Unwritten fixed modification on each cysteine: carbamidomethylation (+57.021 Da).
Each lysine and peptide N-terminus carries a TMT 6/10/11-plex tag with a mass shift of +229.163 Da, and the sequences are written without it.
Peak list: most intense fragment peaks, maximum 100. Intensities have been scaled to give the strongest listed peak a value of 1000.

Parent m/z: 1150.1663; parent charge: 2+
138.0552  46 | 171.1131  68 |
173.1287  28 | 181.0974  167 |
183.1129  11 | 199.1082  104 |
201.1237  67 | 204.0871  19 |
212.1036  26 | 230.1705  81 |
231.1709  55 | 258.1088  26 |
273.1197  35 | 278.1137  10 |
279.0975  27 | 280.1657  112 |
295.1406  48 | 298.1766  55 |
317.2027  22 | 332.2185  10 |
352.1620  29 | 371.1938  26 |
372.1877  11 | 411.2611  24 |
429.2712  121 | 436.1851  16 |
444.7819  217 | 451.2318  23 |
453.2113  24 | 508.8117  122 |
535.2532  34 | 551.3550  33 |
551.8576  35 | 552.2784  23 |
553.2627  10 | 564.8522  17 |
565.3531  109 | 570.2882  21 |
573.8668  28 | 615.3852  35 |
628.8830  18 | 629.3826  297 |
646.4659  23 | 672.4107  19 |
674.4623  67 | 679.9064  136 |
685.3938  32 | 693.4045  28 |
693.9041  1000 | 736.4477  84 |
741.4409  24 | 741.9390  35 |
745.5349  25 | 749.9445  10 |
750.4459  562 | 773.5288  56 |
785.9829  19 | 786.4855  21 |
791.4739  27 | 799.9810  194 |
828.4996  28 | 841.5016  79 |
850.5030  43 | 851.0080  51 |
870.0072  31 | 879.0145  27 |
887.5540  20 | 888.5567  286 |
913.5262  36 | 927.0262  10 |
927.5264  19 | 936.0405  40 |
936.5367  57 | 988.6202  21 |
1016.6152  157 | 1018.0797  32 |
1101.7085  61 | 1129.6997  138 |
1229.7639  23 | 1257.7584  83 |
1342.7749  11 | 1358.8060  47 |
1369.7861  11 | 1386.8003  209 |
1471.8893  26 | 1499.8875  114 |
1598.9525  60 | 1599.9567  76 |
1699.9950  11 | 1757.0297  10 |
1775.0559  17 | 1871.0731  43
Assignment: SKVDQIQEIVTGNPTVI
Conf.: confident, 99%
PTMs: only the fixed ones
Elemental formula: C96[13C]8H177N23[15N]2O32
Calculated monoisotopic mass: 2298.3201 Da
Intensity explained: 74%
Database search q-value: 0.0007
Protein: Ras GTPase-activating-like protein IQGAP1 (IQGAP1, P46940)
Position in protein: 1036-1052
Taxon: Homo sapiens
Neutral mass: 2298.318 Da
Specificity: one end was not made by the enzyme
Residues the ladder does not order: V16-I17
Ion assignments: [(171.1131, "int. PT-CO"), (173.1287, "int. VT-CO"), (181.0974, "int. PT-H2O"), (183.1129, "int. VT-H2O"), (199.1082, "int. PT"), (201.1237, "int. VT"), (212.1036, "int. NP"), (230.1705, "cleaved tag"), (231.1709, "y2"), (258.1088, "int. QE"), (273.1197, "int. TGN"), (280.1657, "int. PTV-H2O"), (298.1766, "int. PTV"), (317.2027, "b1"), (332.2185, "y3"), (371.1938, "int. IQE"), (372.1877, "int. VTGN"), (411.2611, "y4-H2O"), (429.2712, "y4"), (646.4659, "a2"), (674.4623, "b2"), (685.3938, "b8-NH3++"), (693.9041, "b8++"), (741.4409, "b9-H2O++"), (741.9390, "b9-NH3++"), (745.5349, "a3"), (750.4459, "b9++"), (773.5288, "b3"), (791.4739, "b10-NH3++"), (799.9810, "b10++"), (841.5016, "b11-H2O++"), (850.5030, "b11++"), (851.0080, "b11++ M+1"), (870.0072, "b12-H2O++"), (879.0145, "b12++"), (888.5567, "b4"), (927.0262, "b13-H2O++"), (927.5264, "b13-NH3++"), (936.0405, "b13++"), (936.5367, "b13++ M+1"), (988.6202, "a5"), (1016.6152, "b5"), (1101.7085, "a6"), (1129.6997, "b6"), (1229.7639, "a7"), (1257.7584, "b7"), (1358.8060, "a8"), (1369.7861, "b8-NH3"), (1386.8003, "b8"), (1471.8893, "a9"), (1499.8875, "b9"), (1598.9525, "b10"), (1599.9567, "b10 M+1"), (1699.9950, "b11"), (1757.0297, "b12"), (1871.0731, "b13")]

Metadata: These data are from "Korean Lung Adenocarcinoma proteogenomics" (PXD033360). Organism of origin: Homo sapiens. Conditions of this sample: material: lung tissue; clinical group: never-smoker lung adenocarcinoma without EGFR or ALK alteration; extract: tryptic peptides, high-pH reversed-phase fraction, global proteome; fraction: 7. Digestion protease: trypsin. Fragmentation was carried out by HCD, with Q Exactive as the instrument.